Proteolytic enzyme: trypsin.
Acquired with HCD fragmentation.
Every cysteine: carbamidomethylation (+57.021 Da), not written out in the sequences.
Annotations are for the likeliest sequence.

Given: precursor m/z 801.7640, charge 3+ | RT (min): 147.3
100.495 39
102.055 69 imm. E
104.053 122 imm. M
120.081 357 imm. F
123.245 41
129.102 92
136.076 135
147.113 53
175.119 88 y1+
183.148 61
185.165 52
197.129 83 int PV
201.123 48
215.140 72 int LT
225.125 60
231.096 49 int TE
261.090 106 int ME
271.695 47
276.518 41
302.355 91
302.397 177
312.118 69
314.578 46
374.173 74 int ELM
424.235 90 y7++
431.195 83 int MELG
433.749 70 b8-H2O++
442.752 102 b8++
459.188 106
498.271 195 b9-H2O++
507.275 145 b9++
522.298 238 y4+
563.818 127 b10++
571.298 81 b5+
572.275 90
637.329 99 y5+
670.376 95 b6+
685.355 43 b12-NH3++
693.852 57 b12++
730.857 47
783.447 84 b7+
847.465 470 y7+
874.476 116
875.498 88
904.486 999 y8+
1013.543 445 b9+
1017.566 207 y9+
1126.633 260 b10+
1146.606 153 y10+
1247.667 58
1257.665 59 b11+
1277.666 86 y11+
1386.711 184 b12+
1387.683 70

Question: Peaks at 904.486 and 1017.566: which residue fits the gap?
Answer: The residue mass of leucine or isoleucine (L/I) is 113.084, which matches the gap of 113.080.

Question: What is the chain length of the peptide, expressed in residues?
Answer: Number of residues: 21.

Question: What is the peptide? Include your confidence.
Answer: {"SRPVMVLTELMELGPLDSFLR": "near certain, 99%"}

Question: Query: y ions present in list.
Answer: y1, y4, y5, y7, y8, y9, y10 and y11.

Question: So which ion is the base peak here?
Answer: That's y8+ at m/z 904.486, in other words the last 8 residues (GPLDSFLR), charge 1+.